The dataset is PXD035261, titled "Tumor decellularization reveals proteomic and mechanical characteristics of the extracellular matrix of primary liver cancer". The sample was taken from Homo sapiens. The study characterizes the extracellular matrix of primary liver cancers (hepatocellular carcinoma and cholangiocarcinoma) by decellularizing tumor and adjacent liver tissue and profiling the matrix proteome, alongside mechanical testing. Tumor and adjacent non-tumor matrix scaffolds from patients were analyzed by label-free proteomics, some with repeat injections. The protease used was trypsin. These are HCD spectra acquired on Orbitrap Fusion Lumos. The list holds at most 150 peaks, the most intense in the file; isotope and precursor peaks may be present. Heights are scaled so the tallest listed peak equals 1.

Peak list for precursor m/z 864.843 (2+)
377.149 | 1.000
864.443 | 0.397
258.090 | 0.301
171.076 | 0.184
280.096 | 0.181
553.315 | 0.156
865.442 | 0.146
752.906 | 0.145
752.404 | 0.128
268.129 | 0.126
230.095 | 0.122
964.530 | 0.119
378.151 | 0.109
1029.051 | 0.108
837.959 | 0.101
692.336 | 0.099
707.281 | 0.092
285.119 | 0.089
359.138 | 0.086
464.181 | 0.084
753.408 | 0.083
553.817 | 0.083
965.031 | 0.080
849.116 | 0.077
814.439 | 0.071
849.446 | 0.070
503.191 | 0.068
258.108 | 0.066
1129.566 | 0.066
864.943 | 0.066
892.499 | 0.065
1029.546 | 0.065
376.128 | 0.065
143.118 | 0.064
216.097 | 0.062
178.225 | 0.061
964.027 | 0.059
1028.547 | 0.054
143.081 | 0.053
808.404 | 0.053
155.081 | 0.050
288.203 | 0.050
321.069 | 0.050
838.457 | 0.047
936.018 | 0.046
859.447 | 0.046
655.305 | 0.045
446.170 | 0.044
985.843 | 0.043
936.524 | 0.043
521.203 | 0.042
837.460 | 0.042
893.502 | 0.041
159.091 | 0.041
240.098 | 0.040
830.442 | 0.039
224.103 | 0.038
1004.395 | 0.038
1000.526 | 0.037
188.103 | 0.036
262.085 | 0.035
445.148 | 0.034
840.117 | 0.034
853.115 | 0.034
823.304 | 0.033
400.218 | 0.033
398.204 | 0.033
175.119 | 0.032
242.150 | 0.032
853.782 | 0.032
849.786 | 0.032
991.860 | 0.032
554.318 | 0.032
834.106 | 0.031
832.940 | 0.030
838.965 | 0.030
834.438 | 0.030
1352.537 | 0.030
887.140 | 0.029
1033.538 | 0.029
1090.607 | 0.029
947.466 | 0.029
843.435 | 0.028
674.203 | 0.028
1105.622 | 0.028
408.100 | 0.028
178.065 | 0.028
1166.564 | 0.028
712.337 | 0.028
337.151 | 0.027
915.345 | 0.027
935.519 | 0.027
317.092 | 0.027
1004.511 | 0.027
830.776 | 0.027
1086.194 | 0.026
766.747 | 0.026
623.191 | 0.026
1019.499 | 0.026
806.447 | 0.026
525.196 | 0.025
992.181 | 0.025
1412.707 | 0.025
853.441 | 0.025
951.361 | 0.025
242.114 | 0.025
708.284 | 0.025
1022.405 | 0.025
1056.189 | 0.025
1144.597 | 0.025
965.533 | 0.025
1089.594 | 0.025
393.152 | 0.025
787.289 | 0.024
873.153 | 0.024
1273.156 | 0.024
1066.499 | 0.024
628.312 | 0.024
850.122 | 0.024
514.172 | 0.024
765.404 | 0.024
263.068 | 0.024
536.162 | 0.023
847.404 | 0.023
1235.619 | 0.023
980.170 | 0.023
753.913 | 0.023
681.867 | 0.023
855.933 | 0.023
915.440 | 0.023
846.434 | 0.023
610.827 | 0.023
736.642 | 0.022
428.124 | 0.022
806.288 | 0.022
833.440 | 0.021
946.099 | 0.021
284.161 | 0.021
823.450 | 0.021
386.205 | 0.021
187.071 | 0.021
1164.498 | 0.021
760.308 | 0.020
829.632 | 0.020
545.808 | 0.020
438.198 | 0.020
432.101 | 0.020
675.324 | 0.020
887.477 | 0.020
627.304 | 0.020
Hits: {"SQC[Carbamidomethyl]C[Carbamidomethyl]SSLGAAWGSPC[Carbamidomethyl]T": 0.99}
Mods: carbamidomethylation on C3, carbamidomethylation on C4 and carbamidomethylation on C15
Molecular formula: C68H105N21O26S3
Matched intensity: 28%
Bond coverage: 11 of 15
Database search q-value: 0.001
Protein match: Fibrillin-1 (FBN1, P35555)
Precursor neutral mass: 1727.671 Da
Stretches of unproven order: S1-Q2, S6-L7, G8-A9, C15-T16
Fragment assignments:
Imm-W: 159.091
a(2)+: 188.103
b(2)+: 216.097
int GSP-H2O: 224.103
int GSP: 242.114
int LGA: 242.150
y(2)-H2O+: 262.085
y(2)+: 280.096
y(3)-H2O+: 359.138
b(3)+: 376.128
y(3)+: 377.149
y(3)+ 13C: 378.151
int C[Carbamidomethyl]C[Carbamidomethyl]S: 408.100
y(4)-H2O+: 446.170
y(4)+: 464.181
y(5)-H2O+: 503.191
y(5)+: 521.203
b(4)+: 536.162
b(5)+: 623.191
y(6)+: 707.281
y(6)+ 13C: 708.284
y(7)-H2O+: 760.308
b(7)+: 823.304
b(9)+: 951.361
b(10)-H2O+: 1004.395
b(10)+: 1022.405
b(13)+: 1352.537